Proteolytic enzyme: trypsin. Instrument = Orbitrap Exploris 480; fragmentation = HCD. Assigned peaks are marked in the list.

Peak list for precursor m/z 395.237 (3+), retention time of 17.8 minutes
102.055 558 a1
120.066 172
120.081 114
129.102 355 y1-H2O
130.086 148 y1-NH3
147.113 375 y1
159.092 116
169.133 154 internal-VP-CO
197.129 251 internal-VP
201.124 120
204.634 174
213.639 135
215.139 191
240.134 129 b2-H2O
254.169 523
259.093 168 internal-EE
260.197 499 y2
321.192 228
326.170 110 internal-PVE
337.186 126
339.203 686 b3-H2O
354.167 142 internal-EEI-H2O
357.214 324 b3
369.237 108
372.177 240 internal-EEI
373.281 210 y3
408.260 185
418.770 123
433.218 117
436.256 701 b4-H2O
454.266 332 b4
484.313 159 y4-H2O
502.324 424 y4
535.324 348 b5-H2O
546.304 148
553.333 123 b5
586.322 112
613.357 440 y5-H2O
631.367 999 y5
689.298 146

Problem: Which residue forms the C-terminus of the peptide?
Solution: K (lysine).

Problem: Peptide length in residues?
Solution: A total of 10 residues.

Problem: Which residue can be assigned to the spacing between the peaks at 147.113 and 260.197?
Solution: gap=113.084; residue=leucine or isoleucine (L/I); residue mass=113.084

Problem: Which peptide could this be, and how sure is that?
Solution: EKVPVEEILK (prob. 99%)

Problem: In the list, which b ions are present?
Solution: b3, b4 and b5.

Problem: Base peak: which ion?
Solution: m/z: 631.367 | Ion: y5 | Description: the last 5 residues (EEILK), charge 1+

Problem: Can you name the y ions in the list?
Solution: y1, y2, y3, y4 and y5.